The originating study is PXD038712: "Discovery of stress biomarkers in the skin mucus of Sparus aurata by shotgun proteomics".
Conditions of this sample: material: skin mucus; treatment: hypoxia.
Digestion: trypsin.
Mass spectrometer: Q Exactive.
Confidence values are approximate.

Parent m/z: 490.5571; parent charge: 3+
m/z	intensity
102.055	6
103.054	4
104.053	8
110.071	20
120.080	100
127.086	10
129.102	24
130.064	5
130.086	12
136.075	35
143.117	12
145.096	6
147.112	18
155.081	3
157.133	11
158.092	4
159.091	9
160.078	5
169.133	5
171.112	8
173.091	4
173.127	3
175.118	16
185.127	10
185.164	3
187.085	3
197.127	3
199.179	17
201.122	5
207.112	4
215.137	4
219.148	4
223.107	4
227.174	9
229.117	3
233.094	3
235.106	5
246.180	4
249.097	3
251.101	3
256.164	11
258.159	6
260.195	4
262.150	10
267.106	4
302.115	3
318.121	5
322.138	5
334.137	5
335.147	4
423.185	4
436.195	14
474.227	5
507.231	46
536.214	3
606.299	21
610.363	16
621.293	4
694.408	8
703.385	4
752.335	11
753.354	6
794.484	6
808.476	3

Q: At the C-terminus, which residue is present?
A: R (arginine).

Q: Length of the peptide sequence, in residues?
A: Peptide length = 12 residues.

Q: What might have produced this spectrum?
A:
* MTSYAYFVATC[+57.0215]R [99%]

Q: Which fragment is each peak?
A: Imm-M (104.053) | Imm-F (120.080) | Imm-Y (136.075) | internal VA-CO (143.117) | internal AT-CO (145.096) | internal AT-H2O (155.081) | y1-NH3 (158.092) | internal VA (171.112) | internal AT (173.091) | y1 (175.118) | internal YA-CO (207.112) | internal SY-CO (223.107) | b2 (233.094) | internal YA (235.106) | internal SY (251.101) | b3-H2O (302.115) | y2-NH3 (318.121) | internal SYA (322.138) | y2 (335.147) | internal TSYA (423.185) | y3 (436.195) | y4 (507.231) | b5-H2O (536.214) | y5 (606.299)

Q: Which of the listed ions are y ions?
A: y1, y2, y3, y4 and y5.

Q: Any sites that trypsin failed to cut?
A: No missed sites.